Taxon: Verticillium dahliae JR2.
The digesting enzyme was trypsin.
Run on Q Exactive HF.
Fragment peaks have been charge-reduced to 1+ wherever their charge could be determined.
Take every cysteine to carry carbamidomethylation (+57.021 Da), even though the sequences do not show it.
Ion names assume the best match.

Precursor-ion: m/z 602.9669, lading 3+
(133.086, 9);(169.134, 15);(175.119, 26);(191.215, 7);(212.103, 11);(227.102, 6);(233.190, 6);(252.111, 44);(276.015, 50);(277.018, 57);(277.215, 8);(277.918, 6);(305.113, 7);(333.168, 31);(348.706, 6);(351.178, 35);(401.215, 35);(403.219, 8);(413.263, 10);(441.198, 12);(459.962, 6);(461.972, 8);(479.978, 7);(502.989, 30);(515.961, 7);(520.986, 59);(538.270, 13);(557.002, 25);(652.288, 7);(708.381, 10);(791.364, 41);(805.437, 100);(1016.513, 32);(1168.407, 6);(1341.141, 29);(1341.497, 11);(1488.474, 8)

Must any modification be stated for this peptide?
No, none.

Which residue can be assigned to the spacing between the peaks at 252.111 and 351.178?
A difference of 99.067 is observed; it matches valine (V), residue mass 99.068.

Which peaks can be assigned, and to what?
y1+ +R = 175.119, y3+ +PE = 401.215, y4+ +H = 538.270, y6+ +GI = 708.381, y7+ +P = 805.437, y7++ = 403.219, y9+ +PN = 1016.513, b2+ +HN = 252.111, b3+ +V = 351.178, b7+ = 791.364, b3-H2O+ = 333.168, int PN = 212.103, int PE = 227.102, int PVED = 441.198

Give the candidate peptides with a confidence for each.
  HNVPVEDPNPGIHPER | high

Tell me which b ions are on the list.
b2, b3 and b7.

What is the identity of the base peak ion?
m/z 805.437 is due to y7+, that is, the last 7 residues (PGIHPER), charge 1+.

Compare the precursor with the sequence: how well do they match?
-1.1 ppm, based on a calculated m/z of 602.9676.

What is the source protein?
Phenylalanine--tRNA ligase, mitochondrial (VDGE_07071, A0A444S1G3), residues 351 to 366; number of other genes with the same peptide: 1.